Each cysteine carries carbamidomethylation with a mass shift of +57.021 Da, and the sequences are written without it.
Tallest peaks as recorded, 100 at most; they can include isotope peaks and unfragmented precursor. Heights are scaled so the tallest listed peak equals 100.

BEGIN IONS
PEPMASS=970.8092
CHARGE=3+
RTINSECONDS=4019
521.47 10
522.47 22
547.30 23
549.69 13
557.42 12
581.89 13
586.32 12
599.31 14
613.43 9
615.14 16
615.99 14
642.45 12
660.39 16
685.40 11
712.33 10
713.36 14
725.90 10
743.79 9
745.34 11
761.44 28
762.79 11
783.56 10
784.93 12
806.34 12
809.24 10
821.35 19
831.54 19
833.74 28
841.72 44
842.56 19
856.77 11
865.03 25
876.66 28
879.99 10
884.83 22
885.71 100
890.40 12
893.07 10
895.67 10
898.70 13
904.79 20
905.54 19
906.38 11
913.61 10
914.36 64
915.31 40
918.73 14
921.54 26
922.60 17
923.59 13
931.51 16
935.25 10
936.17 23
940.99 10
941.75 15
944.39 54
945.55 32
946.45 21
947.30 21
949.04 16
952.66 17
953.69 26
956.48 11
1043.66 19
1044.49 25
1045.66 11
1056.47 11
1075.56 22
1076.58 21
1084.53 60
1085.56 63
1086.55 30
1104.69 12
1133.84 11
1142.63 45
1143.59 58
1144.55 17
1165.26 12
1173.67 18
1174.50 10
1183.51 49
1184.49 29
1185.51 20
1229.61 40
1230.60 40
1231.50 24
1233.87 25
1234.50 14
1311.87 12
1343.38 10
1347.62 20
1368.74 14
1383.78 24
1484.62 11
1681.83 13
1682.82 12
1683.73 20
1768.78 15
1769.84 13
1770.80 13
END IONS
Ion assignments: 547.30 = y5; 660.39 = y6 +L; 761.44 = y7 +T; 921.54 = y8 +C; 1084.53 = y9 +Y; 1183.51 = y10 +V; 1368.74 = y12 +GQ; 1681.83 = y15 +PTD; 841.72 = y15++; 1768.78 = y16 +S; 1133.84 = y20++; 944.39 = b7; 522.47 = b8++ +V; 1142.63 = b9 +V; 1229.61 = b10 +S; 914.36 = b16++; 1075.56 = b18++ +YC; 922.60 = y8 13C; 945.55 = b7 13C; 1184.49 = y10 13C; 1682.82 = y15 13C; 1769.84 = y16 13C
Potential peptides:
1. M(ox)DRPEWIVVSPTDGQVYCTLTNNAK 0.98
Mods: oxidation on M1
Elemental formula: C125H196N34O42S2
Calculated monoisotopic mass: 2909.3688 Da
Precursor mass error: +12.7 ppm
Intensity explained: 31%
Bond coverage: 12 of 24
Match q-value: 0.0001
Observed mass: 2909.406 Da

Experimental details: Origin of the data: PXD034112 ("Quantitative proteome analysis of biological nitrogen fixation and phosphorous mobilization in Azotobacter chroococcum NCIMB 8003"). Cells washed in phosphate buffer, sonicated, proteins precipitated with 2D Clean-Up kit, resuspended in urea buffer; label-free LC-MS/MS on Orbitrap Fusion. Conditions of this sample: organism: Azotobacter chroococcum; strain: NCIMB 8003; material: cells. Enzymatic digestion was performed using trypsin. Acquired on Orbitrap Fusion with CID. Fragments were measured at unit resolution, so match them within 0.5 m/z.